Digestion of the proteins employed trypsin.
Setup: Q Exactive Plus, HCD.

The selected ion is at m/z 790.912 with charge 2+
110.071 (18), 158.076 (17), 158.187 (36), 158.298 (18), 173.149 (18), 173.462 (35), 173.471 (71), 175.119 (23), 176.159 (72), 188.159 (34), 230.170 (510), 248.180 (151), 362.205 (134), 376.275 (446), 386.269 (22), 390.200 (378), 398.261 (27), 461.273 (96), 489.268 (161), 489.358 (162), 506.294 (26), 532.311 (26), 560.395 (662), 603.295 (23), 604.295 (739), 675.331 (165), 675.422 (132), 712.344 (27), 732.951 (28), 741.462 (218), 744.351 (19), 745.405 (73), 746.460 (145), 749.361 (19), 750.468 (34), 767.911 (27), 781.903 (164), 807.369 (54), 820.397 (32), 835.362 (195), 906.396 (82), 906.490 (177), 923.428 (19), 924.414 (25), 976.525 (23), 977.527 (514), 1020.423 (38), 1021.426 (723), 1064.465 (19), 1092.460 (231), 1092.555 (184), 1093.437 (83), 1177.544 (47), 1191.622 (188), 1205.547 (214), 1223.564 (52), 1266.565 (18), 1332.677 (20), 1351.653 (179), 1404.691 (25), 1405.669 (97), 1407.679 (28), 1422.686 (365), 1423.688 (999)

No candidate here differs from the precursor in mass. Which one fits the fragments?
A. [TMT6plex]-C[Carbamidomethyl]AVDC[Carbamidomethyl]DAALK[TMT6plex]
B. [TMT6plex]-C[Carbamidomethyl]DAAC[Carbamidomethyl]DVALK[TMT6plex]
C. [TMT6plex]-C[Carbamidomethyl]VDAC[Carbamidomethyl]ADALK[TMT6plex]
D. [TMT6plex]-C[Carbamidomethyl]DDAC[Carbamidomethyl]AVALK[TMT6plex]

C

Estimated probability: 99%
Fragment annotation: 376.275 y1, 489.358 y2, 560.395 y3, 675.422 y4, 746.460 y5, 906.490 y6, 977.527 y7, 1092.555 y8, 1191.622 y9, 390.200 b1, 489.268 b2, 604.295 b3, 675.331 b4, 835.362 b5, 906.396 b6, 1021.426 b7, 1092.460 b8, 1205.547 b9, 362.205 a1, 461.273 a2, 807.369 a5, 1064.465 a8, 1177.544 a9, 781.903 precursor-H2O++, 230.170 whole tag